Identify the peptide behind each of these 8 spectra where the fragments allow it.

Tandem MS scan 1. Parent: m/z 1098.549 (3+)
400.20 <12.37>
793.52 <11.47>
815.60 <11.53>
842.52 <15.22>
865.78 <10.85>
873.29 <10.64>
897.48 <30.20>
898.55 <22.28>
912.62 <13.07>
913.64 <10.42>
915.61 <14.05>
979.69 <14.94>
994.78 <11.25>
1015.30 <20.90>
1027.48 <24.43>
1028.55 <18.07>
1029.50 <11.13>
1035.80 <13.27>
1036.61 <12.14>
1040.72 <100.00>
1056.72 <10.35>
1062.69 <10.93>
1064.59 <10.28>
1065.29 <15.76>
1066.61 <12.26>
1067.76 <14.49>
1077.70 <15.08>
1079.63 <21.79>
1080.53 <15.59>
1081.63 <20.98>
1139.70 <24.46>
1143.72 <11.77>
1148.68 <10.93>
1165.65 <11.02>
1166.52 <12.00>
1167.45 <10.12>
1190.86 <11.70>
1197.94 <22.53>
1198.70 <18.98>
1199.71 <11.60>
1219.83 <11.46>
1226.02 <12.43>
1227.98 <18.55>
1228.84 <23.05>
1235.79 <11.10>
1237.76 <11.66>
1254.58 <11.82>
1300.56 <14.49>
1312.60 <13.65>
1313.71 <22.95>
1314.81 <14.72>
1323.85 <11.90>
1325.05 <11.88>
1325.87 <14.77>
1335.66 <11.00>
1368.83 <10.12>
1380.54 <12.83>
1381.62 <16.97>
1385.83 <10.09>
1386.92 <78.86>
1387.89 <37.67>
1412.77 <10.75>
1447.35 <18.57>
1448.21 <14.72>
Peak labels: {"400.20": "y4", "842.52": "y8", "1139.70": "y11 +PSL", "1368.83": "y13 +DN", "815.60": "y16++ +GM(ox)G", "915.61": "y18++ +VT", "979.69": "y19++ +Q", "1015.30": "y20++ +A", "1064.59": "y21++ +V", "1227.98": "y25++", "1066.61": "b11", "1165.65": "b12 +V", "1335.66": "b14 +VA", "1077.70": "b22++", "1226.02": "b25++ +PSL", "1447.35": "b29++", "1235.79": "y12-H2O"}
Rank 1: GVSFFNSVGGNVVAQVTGM(ox)GDNPSLSELIGPVK as its M+1 isotope [high]

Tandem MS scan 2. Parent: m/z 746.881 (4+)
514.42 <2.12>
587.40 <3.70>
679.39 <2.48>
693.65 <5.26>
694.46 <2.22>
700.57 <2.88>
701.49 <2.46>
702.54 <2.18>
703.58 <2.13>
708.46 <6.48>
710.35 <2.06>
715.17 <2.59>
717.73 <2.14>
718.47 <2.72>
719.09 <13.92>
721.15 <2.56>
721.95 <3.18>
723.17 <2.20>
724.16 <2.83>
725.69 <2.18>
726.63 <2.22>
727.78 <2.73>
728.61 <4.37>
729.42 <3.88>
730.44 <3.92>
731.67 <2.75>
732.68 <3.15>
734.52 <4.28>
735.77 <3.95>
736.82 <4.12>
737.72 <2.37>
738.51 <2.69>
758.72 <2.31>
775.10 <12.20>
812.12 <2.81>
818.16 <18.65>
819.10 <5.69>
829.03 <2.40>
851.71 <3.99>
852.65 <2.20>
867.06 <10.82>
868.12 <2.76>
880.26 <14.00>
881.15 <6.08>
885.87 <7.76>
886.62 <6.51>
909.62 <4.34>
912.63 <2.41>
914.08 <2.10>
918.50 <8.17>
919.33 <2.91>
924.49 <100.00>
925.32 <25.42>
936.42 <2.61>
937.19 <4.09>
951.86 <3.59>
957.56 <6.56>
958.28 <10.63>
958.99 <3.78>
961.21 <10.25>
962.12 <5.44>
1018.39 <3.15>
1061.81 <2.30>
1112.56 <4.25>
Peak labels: {"514.42": "y4", "700.57": "y6 +SV", "775.10": "y21+++", "818.16": "y22+++ +E", "867.06": "y23+++ +F", "924.49": "y25+++ +NG", "958.28": "y26+++ +T", "918.50": "y25-H2O+++ or y25-NH3+++"}
Rank 1: LTNGFEVTSYIGGEGHN(deam)LQEHSVILIR [low]; alternatively LTNGFEVTSYIGGEGHNLQ(deam)EHSVILIR [very low]; alternatively LTN(deam)GFEVTSYIGGEGHNLQEHSVILIR [very low]; alternatively LTNGFEVTSYIGGEGHNLQEHSVILIR as its M+1 isotope [very low]

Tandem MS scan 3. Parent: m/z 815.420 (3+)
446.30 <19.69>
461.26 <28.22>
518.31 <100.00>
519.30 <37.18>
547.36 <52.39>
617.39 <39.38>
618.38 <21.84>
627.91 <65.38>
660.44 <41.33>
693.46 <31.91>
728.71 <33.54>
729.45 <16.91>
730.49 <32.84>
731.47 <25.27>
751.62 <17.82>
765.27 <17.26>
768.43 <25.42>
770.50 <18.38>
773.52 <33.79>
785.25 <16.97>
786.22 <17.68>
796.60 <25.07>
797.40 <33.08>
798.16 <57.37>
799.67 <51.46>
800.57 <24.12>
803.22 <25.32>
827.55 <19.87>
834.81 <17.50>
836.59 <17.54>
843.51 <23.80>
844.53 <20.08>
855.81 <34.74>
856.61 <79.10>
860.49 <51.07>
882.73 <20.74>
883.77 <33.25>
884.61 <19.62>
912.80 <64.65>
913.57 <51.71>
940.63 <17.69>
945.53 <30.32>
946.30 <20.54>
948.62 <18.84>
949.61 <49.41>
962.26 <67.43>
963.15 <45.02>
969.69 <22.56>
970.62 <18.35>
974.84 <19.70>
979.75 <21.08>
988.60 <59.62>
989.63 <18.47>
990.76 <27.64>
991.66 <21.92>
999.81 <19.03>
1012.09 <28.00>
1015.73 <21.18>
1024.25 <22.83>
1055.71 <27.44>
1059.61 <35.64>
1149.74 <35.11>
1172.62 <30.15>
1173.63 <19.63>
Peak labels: {"446.30": "y4", "547.36": "y5 +T", "660.44": "y6 +I", "773.52": "y7 +I", "860.49": "y8 +S", "988.60": "y9 +Q", "1059.61": "y10 +A", "1172.62": "y11 +L", "1024.25": "y21++", "693.46": "b15++", "728.71": "b16++ +A", "836.59": "b18++ +QS", "949.61": "b20++ +II", "1149.74": "b24++", "843.51": "y8-NH3", "979.75": "y20-H2O++", "827.55": "b18-H2O++", "940.63": "b20-H2O++", "1055.71": "b22-H2O++", "989.63": "y9 M+1"}
Rank 1: (+26)-ANDAAGDGTTTATVLAQSIITEGLK [very low]

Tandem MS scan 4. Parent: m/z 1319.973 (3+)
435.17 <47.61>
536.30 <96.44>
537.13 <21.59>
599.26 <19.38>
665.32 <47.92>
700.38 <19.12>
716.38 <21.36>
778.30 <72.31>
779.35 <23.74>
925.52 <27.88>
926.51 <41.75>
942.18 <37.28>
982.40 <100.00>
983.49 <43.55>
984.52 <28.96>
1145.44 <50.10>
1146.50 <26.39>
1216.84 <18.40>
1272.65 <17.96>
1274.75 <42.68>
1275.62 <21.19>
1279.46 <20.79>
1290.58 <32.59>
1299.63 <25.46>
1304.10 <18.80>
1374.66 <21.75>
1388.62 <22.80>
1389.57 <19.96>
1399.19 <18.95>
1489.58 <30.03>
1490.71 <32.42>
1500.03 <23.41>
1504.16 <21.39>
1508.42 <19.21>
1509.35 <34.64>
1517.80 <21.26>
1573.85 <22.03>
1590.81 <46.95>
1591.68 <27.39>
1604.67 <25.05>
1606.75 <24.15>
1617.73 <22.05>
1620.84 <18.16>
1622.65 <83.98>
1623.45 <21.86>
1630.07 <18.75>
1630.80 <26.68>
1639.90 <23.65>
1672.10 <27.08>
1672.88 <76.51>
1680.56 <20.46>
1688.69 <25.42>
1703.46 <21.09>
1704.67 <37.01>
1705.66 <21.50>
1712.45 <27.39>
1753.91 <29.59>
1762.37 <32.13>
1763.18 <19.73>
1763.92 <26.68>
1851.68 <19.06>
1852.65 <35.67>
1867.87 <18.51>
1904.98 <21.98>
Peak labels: no assignments
Rank 1: unknown

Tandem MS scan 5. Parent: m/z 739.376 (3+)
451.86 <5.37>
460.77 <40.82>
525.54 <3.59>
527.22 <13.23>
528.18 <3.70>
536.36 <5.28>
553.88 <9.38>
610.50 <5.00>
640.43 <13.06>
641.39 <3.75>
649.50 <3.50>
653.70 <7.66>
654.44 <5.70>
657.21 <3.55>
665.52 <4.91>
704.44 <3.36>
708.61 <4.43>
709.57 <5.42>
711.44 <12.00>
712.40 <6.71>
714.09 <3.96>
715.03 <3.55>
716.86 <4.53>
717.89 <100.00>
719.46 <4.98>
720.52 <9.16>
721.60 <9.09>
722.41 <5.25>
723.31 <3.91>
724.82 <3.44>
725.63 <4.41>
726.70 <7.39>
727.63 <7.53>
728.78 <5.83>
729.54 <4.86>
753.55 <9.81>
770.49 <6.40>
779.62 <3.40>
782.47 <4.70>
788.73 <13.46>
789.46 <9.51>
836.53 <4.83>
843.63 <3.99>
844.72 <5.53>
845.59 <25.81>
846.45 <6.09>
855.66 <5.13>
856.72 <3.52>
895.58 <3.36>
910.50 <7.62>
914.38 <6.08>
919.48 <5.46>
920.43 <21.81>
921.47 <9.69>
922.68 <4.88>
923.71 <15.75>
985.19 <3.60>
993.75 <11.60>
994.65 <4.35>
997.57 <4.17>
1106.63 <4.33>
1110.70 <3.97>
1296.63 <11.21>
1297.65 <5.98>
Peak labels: {"536.36": "y4", "920.43": "y8", "460.77": "y8++", "1106.63": "y10 +GE", "553.88": "y10++", "717.89": "y13++ +QSI", "753.55": "y14++ +A", "788.73": "y15++ +A", "845.59": "y16++ +I", "923.71": "y18++ +GV", "527.22": "b6", "640.43": "b7 +I", "711.44": "b8 +A", "782.47": "b9 +A", "910.50": "b10 +Q", "997.57": "b11 +S", "1110.70": "b12 +I", "1296.63": "b14 +GE", "528.18": "b6 M+1", "641.39": "b7 M+1", "712.40": "b8 M+1", "921.47": "y8 M+1", "1297.65": "b14 M+1"}
Rank 1: GEAIGVIAAQSIGEPGTQ(deam)LTM(ox)R [moderate]; alternatively GEAIGVIAAQSIGEP(ox)GTQ(deam)LTMR [very low]
Same sequence; the site is what is uncertain.

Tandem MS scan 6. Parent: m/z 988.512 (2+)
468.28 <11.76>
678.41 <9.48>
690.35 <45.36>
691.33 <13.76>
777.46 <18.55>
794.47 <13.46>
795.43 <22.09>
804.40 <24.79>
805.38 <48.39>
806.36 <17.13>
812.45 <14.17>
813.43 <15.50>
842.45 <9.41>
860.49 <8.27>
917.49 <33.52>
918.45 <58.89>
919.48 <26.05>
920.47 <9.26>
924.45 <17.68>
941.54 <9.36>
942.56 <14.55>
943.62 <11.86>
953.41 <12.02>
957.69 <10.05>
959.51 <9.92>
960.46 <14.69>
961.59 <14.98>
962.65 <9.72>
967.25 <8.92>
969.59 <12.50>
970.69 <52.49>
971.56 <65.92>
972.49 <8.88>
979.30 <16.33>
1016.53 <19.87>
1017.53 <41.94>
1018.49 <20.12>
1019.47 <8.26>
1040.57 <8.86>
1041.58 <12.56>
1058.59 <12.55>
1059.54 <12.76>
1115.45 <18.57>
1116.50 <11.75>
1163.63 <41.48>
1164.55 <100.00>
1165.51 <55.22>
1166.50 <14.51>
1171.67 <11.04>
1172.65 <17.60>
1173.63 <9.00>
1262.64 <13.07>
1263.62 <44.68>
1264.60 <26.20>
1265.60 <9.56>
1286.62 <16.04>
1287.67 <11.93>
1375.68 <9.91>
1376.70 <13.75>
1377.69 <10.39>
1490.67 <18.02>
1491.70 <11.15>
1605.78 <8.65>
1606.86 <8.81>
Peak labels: {"690.35": "y5", "805.38": "y6 +N(deam)", "918.45": "y7 +I", "1017.53": "y8 +V", "1164.55": "y9 +F", "1263.62": "y10 +V", "1376.70": "y11 +L", "1490.67": "y12 +N", "1605.78": "y13 +D", "812.45": "b7", "959.51": "b8 +F", "1058.59": "b9 +V", "1171.67": "b10 +I", "1286.62": "b11 +N(deam)", "468.28": "b4-H2O", "794.47": "b7-H2O", "795.43": "b7-NH3", "941.54": "b8-H2O", "942.56": "b8-NH3", "1040.57": "b9-H2O", "1041.58": "b9-NH3", "691.33": "y5 M+1", "806.36": "y6 M+1", "919.48": "y7 M+1", "1018.49": "y8 M+1", "1165.51": "y9 M+1", "1264.60": "y10 M+1", "1287.67": "b11 M+1", "1377.69": "y11 M+1", "1491.70": "y12 M+1", "1606.86": "y13 M+1"}
Rank 1: EKLDNLVFVIN(deam)C(cam)NLQR [high]; alternatively EKLDNLVFVINC(cam)NLQ(deam)R [very low]
Same sequence; the site is what is uncertain.

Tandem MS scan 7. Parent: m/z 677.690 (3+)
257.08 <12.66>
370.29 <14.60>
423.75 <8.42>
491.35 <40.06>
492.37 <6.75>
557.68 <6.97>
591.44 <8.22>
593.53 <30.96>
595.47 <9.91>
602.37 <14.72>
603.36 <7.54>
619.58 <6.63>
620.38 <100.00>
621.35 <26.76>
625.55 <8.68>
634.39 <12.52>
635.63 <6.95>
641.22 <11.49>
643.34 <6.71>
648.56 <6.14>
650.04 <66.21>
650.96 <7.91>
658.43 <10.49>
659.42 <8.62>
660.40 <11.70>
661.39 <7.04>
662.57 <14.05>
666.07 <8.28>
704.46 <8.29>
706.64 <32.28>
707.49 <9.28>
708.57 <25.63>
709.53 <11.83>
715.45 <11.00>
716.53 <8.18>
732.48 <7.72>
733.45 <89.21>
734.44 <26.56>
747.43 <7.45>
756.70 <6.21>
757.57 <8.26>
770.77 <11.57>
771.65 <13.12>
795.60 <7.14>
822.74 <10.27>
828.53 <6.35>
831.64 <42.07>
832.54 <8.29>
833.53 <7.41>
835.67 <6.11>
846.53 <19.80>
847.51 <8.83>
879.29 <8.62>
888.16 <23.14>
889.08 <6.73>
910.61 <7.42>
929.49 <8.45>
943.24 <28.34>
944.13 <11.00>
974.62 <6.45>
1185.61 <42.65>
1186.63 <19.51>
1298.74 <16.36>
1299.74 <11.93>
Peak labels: {"491.35": "y4", "620.38": "y5 +E", "733.45": "y6 +L", "846.53": "y7 +L", "423.75": "y7++", "974.62": "y9 +GA", "662.57": "y12++ +SDF", "831.64": "y15++ +PQL", "888.16": "y16++ +L", "257.08": "b2 +LE(me)", "370.29": "b3 +L", "595.47": "b5 +PQ", "708.57": "b6 +L", "795.60": "b7 +S", "910.61": "b8 +D", "1185.61": "b11 +FGA", "593.53": "b11++", "1298.74": "b12 +L", "650.04": "b12++", "706.64": "b13++ +L", "835.67": "b15++ +EE", "943.24": "b17++ +QS", "602.37": "y5-H2O", "715.45": "y6-H2O", "828.53": "y7-H2O", "492.37": "y4 M+1", "621.35": "y5 M+1", "709.53": "b6 M+1", "734.44": "y6 M+1", "847.51": "y7 M+1", "1186.63": "b11 M+1", "1299.74": "b12 M+1"}
Rank 1: LE(me)LPQLSDFGALLEEQSK [high]

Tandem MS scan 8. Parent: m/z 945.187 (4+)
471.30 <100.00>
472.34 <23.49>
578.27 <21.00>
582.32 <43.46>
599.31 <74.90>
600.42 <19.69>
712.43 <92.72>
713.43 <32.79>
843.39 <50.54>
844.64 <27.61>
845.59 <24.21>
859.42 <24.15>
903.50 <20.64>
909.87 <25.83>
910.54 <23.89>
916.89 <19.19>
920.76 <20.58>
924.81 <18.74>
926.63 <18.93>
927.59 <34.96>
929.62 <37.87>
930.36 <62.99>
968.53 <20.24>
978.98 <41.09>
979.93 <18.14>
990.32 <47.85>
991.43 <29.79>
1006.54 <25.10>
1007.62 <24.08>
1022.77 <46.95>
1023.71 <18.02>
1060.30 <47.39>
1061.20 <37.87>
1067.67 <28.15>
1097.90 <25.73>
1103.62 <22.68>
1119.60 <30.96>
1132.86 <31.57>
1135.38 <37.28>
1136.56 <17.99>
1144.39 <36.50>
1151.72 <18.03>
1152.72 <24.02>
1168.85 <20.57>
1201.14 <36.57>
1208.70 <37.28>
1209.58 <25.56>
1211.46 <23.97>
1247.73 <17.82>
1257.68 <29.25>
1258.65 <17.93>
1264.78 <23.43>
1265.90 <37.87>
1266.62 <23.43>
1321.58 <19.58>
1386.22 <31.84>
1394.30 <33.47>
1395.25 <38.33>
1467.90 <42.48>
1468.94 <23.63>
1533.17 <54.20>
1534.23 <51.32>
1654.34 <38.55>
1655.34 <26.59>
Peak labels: {"471.30": "y5", "599.31": "y6 +Q", "712.43": "y7 +I", "843.39": "y8 +M", "990.32": "y9 +F", "1119.60": "y10 +E", "1247.73": "y11 +Q", "1132.86": "y31+++", "578.27": "b5", "930.36": "b17++", "1151.72": "b21++", "1265.90": "b23++ +DI", "1394.30": "b25++ +QE", "1467.90": "b26++ +F", "1533.17": "b27++ +M", "472.34": "y5 M+1", "600.42": "y6 M+1", "713.43": "y7 M+1", "991.43": "y9 M+1"}
Rank 1: YSMPVPM(ox)MNIIN(deam)GGEHADNNVDIQEFMIQPVGAK as its M+1 isotope [moderate]; alternatively YSMPVPM(ox)MNIINGGEHADNN(deam)VDIQEFMIQPVGAK as its M+1 isotope [very low]; alternatively YSMPVPM(ox)MNIINGGEHADN(deam)NVDIQEFMIQPVGAK as its M+1 isotope [very low]; alternatively YSMPVPM(ox)MN(deam)IINGGEHADNNVDIQEFMIQPVGAK as its M+1 isotope [very low]

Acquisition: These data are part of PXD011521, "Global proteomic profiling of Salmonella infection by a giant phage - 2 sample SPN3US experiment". The study profiles the proteome of Salmonella enterica serovar Typhimurium cells infected with the giant phage SPN3US. It compares them with an uninfected culture at 20 minutes post infection. Each sample's gel lane was cut into six slices that were analysed separately. Proteins were digested with trypsin. Recorded on LTQ Orbitrap Velos. MS2 resolution: low (0.5 m/z tolerance).